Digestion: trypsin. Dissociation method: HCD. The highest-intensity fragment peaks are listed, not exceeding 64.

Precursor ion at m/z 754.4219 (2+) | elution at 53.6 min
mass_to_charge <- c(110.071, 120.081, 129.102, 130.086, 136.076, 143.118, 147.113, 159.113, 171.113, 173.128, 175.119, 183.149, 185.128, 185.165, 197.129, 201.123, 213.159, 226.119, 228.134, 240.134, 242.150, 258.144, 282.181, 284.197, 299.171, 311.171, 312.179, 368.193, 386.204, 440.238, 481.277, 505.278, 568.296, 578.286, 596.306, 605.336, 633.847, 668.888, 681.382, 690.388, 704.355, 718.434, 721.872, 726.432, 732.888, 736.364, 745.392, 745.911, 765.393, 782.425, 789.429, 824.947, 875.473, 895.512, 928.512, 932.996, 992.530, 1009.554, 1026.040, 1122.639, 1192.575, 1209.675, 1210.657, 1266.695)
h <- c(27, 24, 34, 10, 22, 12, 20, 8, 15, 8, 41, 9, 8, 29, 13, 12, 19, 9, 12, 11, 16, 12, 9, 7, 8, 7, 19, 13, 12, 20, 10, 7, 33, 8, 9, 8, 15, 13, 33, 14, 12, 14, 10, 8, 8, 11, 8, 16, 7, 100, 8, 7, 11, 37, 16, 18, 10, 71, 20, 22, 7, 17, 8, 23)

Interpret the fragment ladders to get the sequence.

Neutral precursor mass: 1506.829 Da, from m/z 754.4219 at charge 2+.

y ions, from the C-terminus, starting at water plus a proton (19.018):
y1 175.119: +156.101 = R
y2 312.179: +137.060 = H
y3 440.238: +128.059 = Q
y4 568.296: +128.058 = Q
y5 681.382: +113.086 = L/I
y6 782.425: +101.043 = T
y7 895.512: +113.087 = L/I
y8 1009.554: +114.042 = N
y9 1122.639: +113.085 = L/I
y10 1209.675: +87.036 = S
y11 1266.695: +57.020 = G
MH+ minus the last y ion: 241.14 = a gap that could be L/I + Q

b fragments, read from the N-terminus, starting with one proton (1.007):
b ion 242.150: +241.143 = a gap that could be L/I + Q
b ion 299.171: +57.021 = G
b ion 386.204: +87.033 = S

These singly charged ions give only part of the sequence: (241.143 Da)GSLNLTLQQHR. L is written for L/I.

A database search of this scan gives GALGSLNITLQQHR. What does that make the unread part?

241.143 Da is GAL, whose residues add up to 241.143.
The whole peptide comes to 1506.827 Da, against 1506.829 measured.

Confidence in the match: confident, 99%
Ions assigned:
110.071	imm(H)
143.118	LG-CO internal
171.113	LG internal
173.128	SL-CO internal
175.119	y1
185.128	AL internal
201.123	SL internal
228.134	LN internal
240.134	LGS-H2O internal
242.150	b3
258.144	LGS internal
299.171	b4
312.179	y2
368.193	b5-H2O
386.204	b5
440.238	y3
481.277	b6-H2O
505.278	y8²⁺
568.296	y4
596.306	b7-NH3
605.336	y10²⁺
633.847	y11²⁺
681.382	y5
690.388	y12²⁺
745.911	p-NH3²⁺
765.393	y6-NH3
782.425	y6
895.512	y7
992.530	y8-NH3
1009.554	y8
1122.639	y9
1209.675	y10
1266.695	y11